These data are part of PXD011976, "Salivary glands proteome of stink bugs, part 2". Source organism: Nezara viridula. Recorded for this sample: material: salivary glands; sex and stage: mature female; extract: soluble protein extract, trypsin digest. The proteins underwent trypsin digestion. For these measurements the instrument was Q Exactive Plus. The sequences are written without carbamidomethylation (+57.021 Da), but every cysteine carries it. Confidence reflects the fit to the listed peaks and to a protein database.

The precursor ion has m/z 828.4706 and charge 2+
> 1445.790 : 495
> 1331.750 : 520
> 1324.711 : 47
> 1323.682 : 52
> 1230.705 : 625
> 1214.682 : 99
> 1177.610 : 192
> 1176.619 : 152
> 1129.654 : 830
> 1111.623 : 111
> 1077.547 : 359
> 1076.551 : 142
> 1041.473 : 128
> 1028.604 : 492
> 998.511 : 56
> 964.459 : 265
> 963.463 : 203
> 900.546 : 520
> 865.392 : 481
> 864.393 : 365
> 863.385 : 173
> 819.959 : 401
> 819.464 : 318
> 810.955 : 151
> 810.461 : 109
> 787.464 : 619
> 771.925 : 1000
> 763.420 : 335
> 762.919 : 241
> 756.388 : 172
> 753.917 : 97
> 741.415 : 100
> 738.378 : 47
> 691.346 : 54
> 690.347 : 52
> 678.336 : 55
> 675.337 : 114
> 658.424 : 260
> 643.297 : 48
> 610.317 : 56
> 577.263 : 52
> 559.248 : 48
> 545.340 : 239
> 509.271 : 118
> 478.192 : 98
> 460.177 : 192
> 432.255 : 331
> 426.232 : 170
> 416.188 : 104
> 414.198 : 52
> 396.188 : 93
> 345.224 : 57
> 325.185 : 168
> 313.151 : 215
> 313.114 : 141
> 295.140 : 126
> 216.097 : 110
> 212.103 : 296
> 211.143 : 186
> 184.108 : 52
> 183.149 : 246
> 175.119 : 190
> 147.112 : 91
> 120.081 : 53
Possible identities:
#1 LPNTTTQIELLSAVR (0.99)
Matched intensity: 68%
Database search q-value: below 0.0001
Observed mass: 1654.927 Da
Order taken from the database: A13-V14
Assigned peaks: y1 = 175.119; a2 = 183.149; internal-PN-CO = 184.108; b2 = 211.143; internal-PN = 212.103; internal-NT = 216.097; internal-PNT-H2O = 295.140; internal-PNT = 313.151; b3 = 325.185; y3 = 345.224; internal-PNTT = 414.198; b4 = 426.232; y4 = 432.255; b5-H2O = 509.271; y5 = 545.340; b6-H2O = 610.317; y6 = 658.424; b7-H2O = 738.378; b7 = 756.388; y14-H2O++ = 762.919; y14-NH3++ = 763.420; y14++ = 771.925; y7 = 787.464; precursor-H2O++ = 819.464; precursor-NH3++ = 819.959; y8 = 900.546; b9 = 998.511; y9 = 1028.604; y10 = 1129.654; y11 = 1230.705; y12 = 1331.750; y13 = 1445.790